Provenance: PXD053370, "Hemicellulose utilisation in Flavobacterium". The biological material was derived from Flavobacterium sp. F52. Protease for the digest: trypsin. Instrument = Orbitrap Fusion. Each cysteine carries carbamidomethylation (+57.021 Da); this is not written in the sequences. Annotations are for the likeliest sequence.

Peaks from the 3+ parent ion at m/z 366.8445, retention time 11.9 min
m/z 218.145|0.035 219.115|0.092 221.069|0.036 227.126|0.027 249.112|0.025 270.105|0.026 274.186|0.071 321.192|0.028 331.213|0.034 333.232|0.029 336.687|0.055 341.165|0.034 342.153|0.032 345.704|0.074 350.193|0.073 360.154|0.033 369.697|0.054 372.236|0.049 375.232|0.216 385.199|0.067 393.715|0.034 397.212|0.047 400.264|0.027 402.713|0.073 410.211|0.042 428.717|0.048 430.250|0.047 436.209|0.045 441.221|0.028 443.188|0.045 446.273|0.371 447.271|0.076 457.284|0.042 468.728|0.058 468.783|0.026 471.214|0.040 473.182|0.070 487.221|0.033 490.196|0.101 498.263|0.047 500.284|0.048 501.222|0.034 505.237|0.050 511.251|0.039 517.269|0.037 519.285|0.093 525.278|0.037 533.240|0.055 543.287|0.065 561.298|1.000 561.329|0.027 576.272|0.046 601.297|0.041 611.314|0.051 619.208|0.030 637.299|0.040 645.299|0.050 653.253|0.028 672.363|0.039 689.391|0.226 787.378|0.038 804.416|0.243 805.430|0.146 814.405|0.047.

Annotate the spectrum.
274.186 y2+ +VR, 375.232 y3+ +T, 446.273 y4+ +A, 561.298 y5+ +D, 689.391 y6+ +K, 804.416 y7+ +D, 402.713 y7++, 653.253 b5+, 543.287 y5-H2O+, 672.363 y6-NH3+, 336.687 y6-NH3++, 787.378 y7-NH3+, 393.715 y7-H2O++, 490.196 int MDKD

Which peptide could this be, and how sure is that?
YMDKDATVR (prob. 0.99)

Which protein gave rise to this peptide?
Dipeptidyl-peptidase (NU08_3140, A0A444VWJ3, Flavobacterium anhuiense), residues 306 to 314; number of other genes with the same peptide: 1.

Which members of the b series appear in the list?
b5.

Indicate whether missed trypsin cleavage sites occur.
1, namely after K4.